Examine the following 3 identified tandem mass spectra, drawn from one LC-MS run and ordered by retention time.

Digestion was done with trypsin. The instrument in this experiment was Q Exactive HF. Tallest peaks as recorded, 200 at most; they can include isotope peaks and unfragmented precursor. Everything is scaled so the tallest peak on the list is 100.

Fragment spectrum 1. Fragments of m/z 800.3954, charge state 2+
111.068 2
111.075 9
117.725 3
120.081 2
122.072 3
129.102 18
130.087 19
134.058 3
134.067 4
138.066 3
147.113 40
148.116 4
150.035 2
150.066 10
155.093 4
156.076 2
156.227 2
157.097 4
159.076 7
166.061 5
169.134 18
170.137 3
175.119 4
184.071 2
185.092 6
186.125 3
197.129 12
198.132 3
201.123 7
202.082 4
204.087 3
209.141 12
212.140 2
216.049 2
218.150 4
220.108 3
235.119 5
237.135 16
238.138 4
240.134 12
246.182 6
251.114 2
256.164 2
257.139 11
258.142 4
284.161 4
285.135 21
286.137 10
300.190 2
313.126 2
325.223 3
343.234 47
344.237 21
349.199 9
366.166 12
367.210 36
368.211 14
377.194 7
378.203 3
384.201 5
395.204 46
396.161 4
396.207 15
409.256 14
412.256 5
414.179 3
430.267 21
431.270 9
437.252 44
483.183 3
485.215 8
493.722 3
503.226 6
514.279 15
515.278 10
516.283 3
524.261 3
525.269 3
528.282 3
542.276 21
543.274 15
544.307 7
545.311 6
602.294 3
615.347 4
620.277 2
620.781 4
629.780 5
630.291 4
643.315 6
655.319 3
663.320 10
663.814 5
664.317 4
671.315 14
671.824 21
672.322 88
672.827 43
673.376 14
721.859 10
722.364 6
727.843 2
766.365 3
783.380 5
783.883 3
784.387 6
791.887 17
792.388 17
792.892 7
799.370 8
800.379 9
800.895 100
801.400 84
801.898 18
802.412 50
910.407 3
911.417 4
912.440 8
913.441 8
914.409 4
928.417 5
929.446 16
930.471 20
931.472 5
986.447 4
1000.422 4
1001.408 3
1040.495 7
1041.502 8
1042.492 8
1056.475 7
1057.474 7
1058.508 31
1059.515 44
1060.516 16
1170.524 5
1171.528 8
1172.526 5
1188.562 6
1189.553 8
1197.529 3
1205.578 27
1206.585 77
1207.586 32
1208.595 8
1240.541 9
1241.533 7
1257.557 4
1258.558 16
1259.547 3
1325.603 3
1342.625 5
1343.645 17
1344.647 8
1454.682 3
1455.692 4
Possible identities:
1. GTVHFEQEGANSPVK (prob. 99%)
Theoretical neutral mass: 1598.7689 Da
Backbone bonds with an ion: 12 of 14
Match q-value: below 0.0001
Peak labels:
147.113: y1
246.182: y2
343.234: y3
430.267: y4
544.307: y5
615.347: y6
1058.508: y10
1205.578: y11
671.824: y12^2+
159.076: b2
395.204: b4
542.276: b5
671.315: b6
928.417: b8
1056.475: b10
1170.524: b11
1257.557: b12
129.102: y1-18
130.087: y1-17
325.223: y3-18
412.256: y4-18
784.387: y8-17
912.440: y9-17
1040.495: y10-18
1188.562: y11-17
1325.603: y12-17
240.134: b3-18
377.194: b4-18
524.261: b5-18
910.407: b8-18
620.277: b12-18^2+
367.210: a4
514.279: a5
791.887: parent-17^2+
284.161: int(SPV)
384.201: int(VHF)
414.179: int(HFE)
120.081: imm. F
148.116: y1 isotope
344.237: y3 isotope
368.211: a4 isotope
396.207: b4 isotope
431.270: y4 isotope
515.278: a5 isotope
516.283: a5 2nd isotope
792.388: parent-17^2+ isotope
792.892: parent-17^2+ 2nd isotope
911.417: b8-18 isotope
913.441: y9-17 isotope
1041.502: y10-18 isotope
1057.474: b10 isotope

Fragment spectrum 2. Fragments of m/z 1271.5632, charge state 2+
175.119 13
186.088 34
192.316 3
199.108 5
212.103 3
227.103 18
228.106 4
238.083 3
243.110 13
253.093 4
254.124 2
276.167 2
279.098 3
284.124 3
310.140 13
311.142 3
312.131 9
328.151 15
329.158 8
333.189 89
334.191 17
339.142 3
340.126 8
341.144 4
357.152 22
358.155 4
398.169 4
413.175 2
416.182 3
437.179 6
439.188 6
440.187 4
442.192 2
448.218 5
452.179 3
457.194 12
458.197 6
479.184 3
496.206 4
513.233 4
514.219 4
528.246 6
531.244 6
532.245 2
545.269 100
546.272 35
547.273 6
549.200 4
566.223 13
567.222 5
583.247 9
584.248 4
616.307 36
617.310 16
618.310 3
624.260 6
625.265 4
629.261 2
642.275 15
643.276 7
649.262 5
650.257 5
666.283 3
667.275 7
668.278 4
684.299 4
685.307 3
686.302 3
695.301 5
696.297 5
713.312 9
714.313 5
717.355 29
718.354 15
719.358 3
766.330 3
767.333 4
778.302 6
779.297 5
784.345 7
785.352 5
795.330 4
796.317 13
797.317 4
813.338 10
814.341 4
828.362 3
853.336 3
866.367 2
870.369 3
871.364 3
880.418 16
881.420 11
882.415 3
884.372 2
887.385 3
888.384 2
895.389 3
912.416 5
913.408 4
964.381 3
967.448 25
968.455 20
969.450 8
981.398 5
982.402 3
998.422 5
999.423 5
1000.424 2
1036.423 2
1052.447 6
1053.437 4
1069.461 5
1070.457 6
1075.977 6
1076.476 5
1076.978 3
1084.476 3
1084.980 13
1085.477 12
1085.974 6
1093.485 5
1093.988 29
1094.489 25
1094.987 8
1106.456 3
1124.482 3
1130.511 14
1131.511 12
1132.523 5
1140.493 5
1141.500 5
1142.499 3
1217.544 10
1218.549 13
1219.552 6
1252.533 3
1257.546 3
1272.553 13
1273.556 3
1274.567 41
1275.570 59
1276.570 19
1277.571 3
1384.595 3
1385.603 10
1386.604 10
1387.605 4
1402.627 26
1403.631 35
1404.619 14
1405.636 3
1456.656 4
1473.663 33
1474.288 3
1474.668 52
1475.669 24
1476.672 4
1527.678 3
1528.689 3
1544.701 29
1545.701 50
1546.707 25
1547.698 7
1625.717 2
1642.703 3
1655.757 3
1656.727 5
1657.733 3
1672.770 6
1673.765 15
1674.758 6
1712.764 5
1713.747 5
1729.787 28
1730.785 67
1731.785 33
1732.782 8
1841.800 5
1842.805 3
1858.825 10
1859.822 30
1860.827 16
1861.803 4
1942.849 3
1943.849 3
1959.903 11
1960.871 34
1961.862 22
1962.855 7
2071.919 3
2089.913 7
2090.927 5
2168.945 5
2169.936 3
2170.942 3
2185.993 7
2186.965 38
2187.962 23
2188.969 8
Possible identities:
1. NAGNPETEGQAAQGSYSYTAPDGTR (prob. 99%)
Theoretical neutral mass: 2541.1004 Da
Backbone bonds with an ion: 22 of 24
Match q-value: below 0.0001
Peak labels:
175.119: y1
276.167: y2
333.189: y3
448.218: y4
545.269: y5
616.307: y6
717.355: y7
880.418: y8
967.448: y9
1130.511: y10
1217.544: y11
1274.567: y12
1402.627: y13
1473.663: y14
1544.701: y15
1672.770: y16
1729.787: y17
1858.825: y18
2185.993: y21
1093.485: y21^2+
186.088: b2
243.110: b3
357.152: b4
583.247: b6
684.299: b7
813.338: b8
870.369: b9
998.422: b10
1069.461: b11
1140.493: b12
528.246: y5-17
1257.546: y12-17
1385.603: y13-17
1527.678: y15-17
828.362: y16-17^2+
1712.764: y17-17
1841.800: y18-17
1942.849: y19-17
2168.945: y21-17
1084.476: y21-18^2+
1084.980: y21-17^2+
1141.500: y22-18^2+
339.142: b4-18
340.126: b4-17
437.179: b5-17
566.223: b6-17
666.283: b7-18
667.275: b7-17
795.330: b8-18
796.317: b8-17
853.336: b9-17
981.398: b10-17
329.158: a4
199.108: int(PE-28)
212.103: int(NP)
227.103: int(PE)
284.124: int(APD)
310.140: int(PET-18)
328.151: int(PET)
341.144: int(NPE)
398.169: int(GNPE)
416.182: int(TEGQ)
442.192: int(NPET)
457.194: int(PETE)
514.219: int(PETEG)
642.275: int(PETEGQ)
228.106: int(PE) isotope
311.142: int(PET-18) isotope
334.191: y3 isotope
358.155: b4 isotope
458.197: int(PETE) isotope
546.272: y5 isotope
547.273: y5 2nd isotope
567.222: b6-17 isotope
584.248: b6 isotope
617.310: y6 isotope
618.310: y6 2nd isotope
643.276: int(PETEGQ) isotope
668.278: b7-17 isotope
685.307: b7 isotope
718.354: y7 isotope
719.358: y7 2nd isotope
797.317: b8-17 isotope
814.341: b8 isotope
881.420: y8 isotope
968.455: y9 isotope
969.450: y9 2nd isotope
982.402: b10-17 isotope
999.423: b10 isotope
1000.424: b10 2nd isotope
1070.457: b11 isotope
1085.477: y21-17^2+ isotope
1085.974: y21-17^2+ 2nd isotope
1131.511: y10 isotope
1132.523: y10 2nd isotope
1218.549: y11 isotope
1219.552: y11 2nd isotope
1275.570: y12 isotope
1276.570: y12 2nd isotope
1277.571: y12 3rd isotope
1386.604: y13-17 isotope
1387.605: y13-17 2nd isotope
1403.631: y13 isotope
1474.668: y14 isotope
1475.669: y14 2nd isotope
1476.672: y14 3rd isotope
1528.689: y15-17 isotope
1545.701: y15 isotope
1546.707: y15 2nd isotope
1547.698: y15 3rd isotope
1842.805: y18-17 isotope
1943.849: y19-17 isotope
2169.936: y21-17 isotope
2170.942: y21-17 2nd isotope

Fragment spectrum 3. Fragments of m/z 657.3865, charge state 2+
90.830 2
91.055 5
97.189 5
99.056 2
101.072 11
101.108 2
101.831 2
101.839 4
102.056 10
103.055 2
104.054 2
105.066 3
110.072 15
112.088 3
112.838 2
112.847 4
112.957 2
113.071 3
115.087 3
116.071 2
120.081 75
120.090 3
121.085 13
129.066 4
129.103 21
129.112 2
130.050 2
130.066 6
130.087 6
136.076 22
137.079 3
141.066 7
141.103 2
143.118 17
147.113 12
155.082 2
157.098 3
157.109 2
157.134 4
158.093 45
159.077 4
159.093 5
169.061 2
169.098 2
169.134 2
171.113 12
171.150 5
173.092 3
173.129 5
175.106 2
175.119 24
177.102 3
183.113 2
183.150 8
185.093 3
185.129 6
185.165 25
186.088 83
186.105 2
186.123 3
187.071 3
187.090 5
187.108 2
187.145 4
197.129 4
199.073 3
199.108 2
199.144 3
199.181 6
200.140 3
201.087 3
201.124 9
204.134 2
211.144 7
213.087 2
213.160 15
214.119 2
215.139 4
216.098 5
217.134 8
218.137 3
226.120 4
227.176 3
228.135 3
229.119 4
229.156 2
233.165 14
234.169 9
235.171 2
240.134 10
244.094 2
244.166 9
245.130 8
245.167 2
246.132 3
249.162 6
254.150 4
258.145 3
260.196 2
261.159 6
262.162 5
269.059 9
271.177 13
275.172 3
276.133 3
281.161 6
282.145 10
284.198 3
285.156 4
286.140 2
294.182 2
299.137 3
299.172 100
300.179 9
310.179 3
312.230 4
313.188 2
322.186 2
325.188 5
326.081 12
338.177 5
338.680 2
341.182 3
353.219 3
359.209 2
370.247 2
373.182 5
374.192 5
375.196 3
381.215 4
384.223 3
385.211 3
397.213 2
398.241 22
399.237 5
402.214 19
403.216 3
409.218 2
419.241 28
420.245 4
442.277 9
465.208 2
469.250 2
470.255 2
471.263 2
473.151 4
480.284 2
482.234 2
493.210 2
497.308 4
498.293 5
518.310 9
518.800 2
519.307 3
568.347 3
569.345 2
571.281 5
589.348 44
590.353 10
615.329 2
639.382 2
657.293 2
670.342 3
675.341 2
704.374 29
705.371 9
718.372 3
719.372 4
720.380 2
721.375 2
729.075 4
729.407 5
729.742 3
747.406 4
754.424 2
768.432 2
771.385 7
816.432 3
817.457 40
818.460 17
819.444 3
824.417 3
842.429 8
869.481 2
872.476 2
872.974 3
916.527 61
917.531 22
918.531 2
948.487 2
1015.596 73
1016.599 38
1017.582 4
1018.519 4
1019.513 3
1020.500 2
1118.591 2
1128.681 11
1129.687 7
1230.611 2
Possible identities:
1. NAIVVIDAVPFR (prob. 99%)
Theoretical neutral mass: 1312.7503 Da
Backbone bonds with an ion: 10 of 11
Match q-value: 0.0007
Peak labels:
175.119: y1
322.186: y2
419.241: y3
518.310: y4
589.348: y5
704.374: y6
817.457: y7
916.527: y8
1015.596: y9
1128.681: y10
186.088: b2
299.172: b3
398.241: b4
497.308: b5
157.109: y1-18
402.214: y3-17
169.061: b2-17
281.161: b3-18
282.145: b3-17
381.215: b4-17
480.284: b5-17
158.093: a2
271.177: a3
370.247: a4
143.118: int(AV-28)
157.134: int(AI-28)
159.077: int(DA-28)
169.134: int(VP-28)
171.113: int(AV)
171.150: int(VV-28)
185.129: int(AI)
185.165: int(IV-28)
187.071: int(DA)
197.129: int(VP)
199.144: int(VV)
201.124: int(ID-28)
213.160: int(IV)
217.134: int(PF-28)
229.119: int(ID)
245.130: int(PF)
284.198: int(AIV)
286.140: int(DAV)
312.230: int(IVV)
112.088: imm. R-17
120.081: imm. F
129.112: imm. R
121.085: imm. F isotope
403.216: y3-17 isotope
420.245: y3 isotope
590.353: y5 isotope
705.371: y6 isotope
818.460: y7 isotope
917.531: y8 isotope
918.531: y8 2nd isotope
1016.599: y9 isotope
1129.687: y10 isotope